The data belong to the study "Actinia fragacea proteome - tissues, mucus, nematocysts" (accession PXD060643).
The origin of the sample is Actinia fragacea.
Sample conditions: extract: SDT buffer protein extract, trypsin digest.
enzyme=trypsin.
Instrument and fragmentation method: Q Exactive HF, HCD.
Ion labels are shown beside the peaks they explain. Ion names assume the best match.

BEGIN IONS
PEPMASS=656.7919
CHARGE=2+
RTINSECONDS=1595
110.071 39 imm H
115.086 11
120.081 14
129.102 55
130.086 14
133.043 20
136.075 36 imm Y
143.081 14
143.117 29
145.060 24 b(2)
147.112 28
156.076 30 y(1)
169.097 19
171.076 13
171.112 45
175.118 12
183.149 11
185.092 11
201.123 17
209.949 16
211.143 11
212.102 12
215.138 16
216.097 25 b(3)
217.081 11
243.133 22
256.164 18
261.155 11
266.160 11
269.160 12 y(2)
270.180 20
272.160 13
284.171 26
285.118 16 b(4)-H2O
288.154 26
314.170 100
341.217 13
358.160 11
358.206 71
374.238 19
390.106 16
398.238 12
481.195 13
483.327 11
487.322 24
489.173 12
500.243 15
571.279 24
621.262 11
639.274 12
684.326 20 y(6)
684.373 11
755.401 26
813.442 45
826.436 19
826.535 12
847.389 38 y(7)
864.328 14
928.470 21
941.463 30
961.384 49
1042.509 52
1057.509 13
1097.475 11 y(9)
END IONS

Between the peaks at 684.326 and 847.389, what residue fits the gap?
The observed gap, 163.063, agrees with the residue mass of tyrosine (Y), 163.063.

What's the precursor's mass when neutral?
1311.569 Da = 2 × (m/z − 1.00728).

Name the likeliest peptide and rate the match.
SGASYYGEQTLH
Posterior probability: 0.99

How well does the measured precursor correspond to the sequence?
Expected m/z 656.7938; deviation -3.0 ppm.

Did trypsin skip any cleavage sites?
It has none.

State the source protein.
Eukaryotic translation initiation factor 2A (LOC116291710, A0A6P8HG29, Actinia tenebrosa), residues 246 to 257.

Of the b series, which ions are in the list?
b2 and b3.